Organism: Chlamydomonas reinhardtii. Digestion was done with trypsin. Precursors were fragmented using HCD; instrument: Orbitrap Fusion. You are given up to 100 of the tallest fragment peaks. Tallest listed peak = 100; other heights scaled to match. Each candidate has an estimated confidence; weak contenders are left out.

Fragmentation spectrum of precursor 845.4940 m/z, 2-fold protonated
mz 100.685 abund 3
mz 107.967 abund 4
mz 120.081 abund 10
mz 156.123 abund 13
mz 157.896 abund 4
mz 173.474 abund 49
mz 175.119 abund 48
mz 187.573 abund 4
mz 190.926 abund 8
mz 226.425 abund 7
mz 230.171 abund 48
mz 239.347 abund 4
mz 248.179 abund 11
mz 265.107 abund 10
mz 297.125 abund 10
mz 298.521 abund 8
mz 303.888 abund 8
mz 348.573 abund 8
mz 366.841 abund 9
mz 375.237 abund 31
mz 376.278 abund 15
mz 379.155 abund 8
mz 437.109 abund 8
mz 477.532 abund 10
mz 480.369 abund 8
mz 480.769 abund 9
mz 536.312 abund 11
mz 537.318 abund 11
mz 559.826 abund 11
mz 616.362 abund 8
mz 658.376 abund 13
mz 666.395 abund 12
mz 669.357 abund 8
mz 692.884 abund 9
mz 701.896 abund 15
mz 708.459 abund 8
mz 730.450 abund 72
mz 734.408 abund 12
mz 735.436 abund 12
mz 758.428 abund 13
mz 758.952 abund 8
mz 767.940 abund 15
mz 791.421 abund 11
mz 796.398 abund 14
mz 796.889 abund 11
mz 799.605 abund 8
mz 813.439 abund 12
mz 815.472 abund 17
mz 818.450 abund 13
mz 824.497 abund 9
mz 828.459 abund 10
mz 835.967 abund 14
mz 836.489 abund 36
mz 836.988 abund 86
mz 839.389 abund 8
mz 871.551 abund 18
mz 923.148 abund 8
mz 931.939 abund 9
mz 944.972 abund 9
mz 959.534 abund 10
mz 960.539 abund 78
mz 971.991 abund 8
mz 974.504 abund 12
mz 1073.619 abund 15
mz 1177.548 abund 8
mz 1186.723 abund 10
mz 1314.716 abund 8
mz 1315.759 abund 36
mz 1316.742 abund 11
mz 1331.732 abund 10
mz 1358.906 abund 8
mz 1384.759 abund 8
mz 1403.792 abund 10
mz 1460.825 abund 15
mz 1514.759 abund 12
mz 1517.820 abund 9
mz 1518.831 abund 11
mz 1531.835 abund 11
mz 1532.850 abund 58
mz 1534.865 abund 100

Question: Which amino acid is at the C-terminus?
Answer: R, that is, arginine.

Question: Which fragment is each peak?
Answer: y1 +R 175.119, y3 +SI 375.237, y6 +LLE 730.450, y8 +ED 974.504, y9(2+) +K(tmt) 666.395, b4 960.539, b5 +L 1073.619, b5(2+) 537.318, b6 +L 1186.723, b7 +E 1315.759, b7(2+) 658.376, b8(2+) +S 701.896, b9(2+) +I 758.428, y7-17 828.459, b8-18 1384.759, b8-18(2+) 692.884, precursor-18(2+) 836.489, precursor-17(2+) 836.988, intact tag 230.171

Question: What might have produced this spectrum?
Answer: (tmt)-EK(tmt)EDLLESIR, probability 98%

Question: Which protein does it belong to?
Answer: Kinesin-like protein (FLA8, A7LGV1), residues 593 to 602; the same sequence is also encoded elsewhere (other genes: 1).

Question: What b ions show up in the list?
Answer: b4, b5, b6, b7, b8 and b9.

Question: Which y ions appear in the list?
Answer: y1, y3, y6, y8 and y9.